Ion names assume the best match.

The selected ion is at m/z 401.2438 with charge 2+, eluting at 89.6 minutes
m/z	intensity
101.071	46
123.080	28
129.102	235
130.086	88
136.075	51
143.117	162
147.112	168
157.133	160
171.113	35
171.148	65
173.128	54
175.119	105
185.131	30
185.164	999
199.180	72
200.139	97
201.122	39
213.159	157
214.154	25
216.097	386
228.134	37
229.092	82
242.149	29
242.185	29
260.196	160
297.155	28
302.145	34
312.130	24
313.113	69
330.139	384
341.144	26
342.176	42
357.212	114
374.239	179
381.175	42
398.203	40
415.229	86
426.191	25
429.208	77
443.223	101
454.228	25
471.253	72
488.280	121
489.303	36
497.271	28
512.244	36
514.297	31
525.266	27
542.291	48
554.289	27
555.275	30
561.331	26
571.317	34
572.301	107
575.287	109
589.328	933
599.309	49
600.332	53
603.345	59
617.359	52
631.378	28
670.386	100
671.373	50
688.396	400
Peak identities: -
ID: unidentified

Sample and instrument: Organisms in this study: Mycobacterium tuberculosis and Homo sapiens. Recorded for this sample: extract: FASP tryptic digest. Digest: trypsin. Recorded with HCD fragmentation (instrument: Q Exactive).